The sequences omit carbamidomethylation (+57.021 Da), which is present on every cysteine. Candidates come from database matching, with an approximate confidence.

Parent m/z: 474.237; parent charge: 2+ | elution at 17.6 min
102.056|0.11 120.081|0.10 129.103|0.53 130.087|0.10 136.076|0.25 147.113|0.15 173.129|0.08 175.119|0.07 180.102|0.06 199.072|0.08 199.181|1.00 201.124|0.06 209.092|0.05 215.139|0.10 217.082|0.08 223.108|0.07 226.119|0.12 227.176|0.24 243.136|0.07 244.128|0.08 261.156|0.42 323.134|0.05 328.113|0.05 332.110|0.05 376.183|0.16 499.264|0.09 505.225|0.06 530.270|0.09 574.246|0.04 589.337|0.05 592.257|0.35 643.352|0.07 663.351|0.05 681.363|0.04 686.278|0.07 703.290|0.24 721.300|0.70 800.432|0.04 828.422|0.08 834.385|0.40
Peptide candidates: {"ILESEDNK": 0.99}
Chemical formula: C39H66N10O17
Theoretical neutral mass: 946.4607 Da
Bond coverage: 7 of 7
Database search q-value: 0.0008
Organism: Clostridioides difficile
Ions assigned: 102.056 imm(E), 129.103 y1-H2O, 130.087 y1-NH3, 147.113 y1, 199.072 ES-H2O internal, 199.181 a2, 215.139 LE-CO internal, 217.082 ES internal, 227.176 b2, 243.136 LE internal, 244.128 y2-NH3, 261.156 y2, 332.110 SED internal, 376.183 y3, 505.225 y4, 574.246 y5-H2O, 592.257 y5, 703.290 y6-H2O, 721.300 y6, 834.385 y7

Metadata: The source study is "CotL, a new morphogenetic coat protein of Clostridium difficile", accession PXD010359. This one is from Clostridioides difficile 630. Recorded for this sample: strain: 630; material: spores; extract: total spore proteins, urea 8 M. Protein digestion was performed with trypsin. Spectra from Q Exactive HF, fragmentation method HCD.